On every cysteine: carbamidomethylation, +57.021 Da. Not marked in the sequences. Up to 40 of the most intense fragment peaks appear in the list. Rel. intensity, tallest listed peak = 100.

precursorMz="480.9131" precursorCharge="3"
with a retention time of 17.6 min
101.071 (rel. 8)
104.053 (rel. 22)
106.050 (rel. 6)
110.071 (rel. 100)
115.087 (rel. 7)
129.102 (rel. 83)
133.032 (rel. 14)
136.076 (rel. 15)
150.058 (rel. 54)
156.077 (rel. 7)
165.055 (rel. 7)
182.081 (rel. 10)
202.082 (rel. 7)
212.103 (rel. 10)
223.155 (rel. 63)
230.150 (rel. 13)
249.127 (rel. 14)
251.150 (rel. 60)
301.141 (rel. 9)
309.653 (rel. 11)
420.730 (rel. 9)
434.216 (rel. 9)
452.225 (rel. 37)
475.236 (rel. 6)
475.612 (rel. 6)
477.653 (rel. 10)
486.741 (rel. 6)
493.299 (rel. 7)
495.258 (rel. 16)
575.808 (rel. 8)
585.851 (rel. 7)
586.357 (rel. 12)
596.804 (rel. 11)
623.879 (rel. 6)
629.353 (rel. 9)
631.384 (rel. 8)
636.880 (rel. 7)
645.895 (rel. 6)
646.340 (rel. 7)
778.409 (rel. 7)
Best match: HISNPNGDKTKVM, 0.90
Modifications: none; Formula: C60H101N19O20S; Error: -1.1 ppm; Matched intensity: 62%; Cleavages seen: 5 of 12; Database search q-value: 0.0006; Protein: Actin-related protein 2/3 complex subunit 2 (ARPC2, O15144); Measured neutral mass: 1439.717 Da; Termini: one end was not made by the enzyme
Peak annotations:
- M immonium, 104.053
- H immonium, 110.071
- y1, 150.058
- int SN, 202.082
- int NP, 212.103
- a2, 223.155
- int KT, 230.150
- y2, 249.127
- b2, 251.150
- b4-H2O, 434.216
- b4, 452.225
- precursor-NH3³⁺, 475.236
- y9-NH3²⁺, 486.741
- y9²⁺, 495.258
- b11²⁺, 596.804
- b12²⁺, 646.340
- y7, 778.409

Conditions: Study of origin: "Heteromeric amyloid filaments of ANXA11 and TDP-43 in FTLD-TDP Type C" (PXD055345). Sample: Homo sapiens. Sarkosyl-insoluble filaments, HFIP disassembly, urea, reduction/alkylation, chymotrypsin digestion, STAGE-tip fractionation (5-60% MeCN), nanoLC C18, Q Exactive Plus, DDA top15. Sample conditions: material: prefrontal cortex, sarkosyl-insoluble filament extract; clinical group: FTLD-TDP type C; extract: sarkosyl-insoluble, chymotrypsin digest; fraction: 4. Proteolysis: chymotrypsin. Instrument: Q Exactive Plus; fragmentation: HCD.